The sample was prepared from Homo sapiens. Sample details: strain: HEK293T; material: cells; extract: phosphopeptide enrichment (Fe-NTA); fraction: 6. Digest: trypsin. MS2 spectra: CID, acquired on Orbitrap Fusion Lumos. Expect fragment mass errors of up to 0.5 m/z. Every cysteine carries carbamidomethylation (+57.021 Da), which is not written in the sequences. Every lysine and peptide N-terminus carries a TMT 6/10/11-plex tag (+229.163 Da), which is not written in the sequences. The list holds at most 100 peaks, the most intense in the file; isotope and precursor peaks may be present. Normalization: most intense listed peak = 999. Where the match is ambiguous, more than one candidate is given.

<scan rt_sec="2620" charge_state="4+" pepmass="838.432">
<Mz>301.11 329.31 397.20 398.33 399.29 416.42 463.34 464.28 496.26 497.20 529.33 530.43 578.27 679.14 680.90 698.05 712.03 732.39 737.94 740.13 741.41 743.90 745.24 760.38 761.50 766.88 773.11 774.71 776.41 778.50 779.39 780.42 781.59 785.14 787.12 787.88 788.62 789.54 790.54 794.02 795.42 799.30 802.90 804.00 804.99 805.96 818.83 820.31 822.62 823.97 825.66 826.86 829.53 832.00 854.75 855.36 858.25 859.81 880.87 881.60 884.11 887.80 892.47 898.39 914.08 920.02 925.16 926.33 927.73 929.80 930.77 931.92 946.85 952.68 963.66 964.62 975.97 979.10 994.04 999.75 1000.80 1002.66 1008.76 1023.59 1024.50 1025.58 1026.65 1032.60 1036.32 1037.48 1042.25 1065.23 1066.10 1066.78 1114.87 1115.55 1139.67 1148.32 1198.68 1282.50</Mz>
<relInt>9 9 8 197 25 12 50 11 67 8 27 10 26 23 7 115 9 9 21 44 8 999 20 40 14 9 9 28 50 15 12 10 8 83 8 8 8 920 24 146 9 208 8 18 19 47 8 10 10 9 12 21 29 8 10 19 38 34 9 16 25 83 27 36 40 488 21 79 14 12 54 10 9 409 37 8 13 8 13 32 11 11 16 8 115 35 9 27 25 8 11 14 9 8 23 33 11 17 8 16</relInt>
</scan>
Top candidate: VS[Phospho]PPPAPS[Phospho]PPKAPDTNKEDDSK - very likely or VS[Phospho]PPPAPSPPKAPDT[Phospho]NKEDDSK - long shot
Mods: phosphorylation on S2 and phosphorylation on S8
Explained intensity: 53%
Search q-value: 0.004
Source protein: Insulin receptor substrate 4 (IRS4, O14654)
Protein positions: 750-771
Species: Homo sapiens
Observed mass: 3349.699 Da
Residues the ladder does not order: V1-S2, P3-S8, P9-D14, T15-D19, S21-K22
Fragment annotation for the first candidate: 398.33 [b2-H3PO4], 399.29 [b2-H3PO4 13C], 463.34 [y2], 464.28 [y2 13C], 496.26 [b2], 497.20 [b2 13C], 578.27 [y3], 698.05 [y8(2+)], 743.90 [y14(3+)], 760.38 [b6-H3PO4], 761.50 [b6-H3PO4 13C], 799.30 [y16-H3PO4(3+) or y15(3+)], 887.80 [y19-H3PO4(3+) or y18(3+)], 920.02 [y20-H3PO4(3+) or y19(3+)], 952.68 [y20(3+)], 1024.50 [b8-H3PO4], 1025.58 [b8-H3PO4 13C]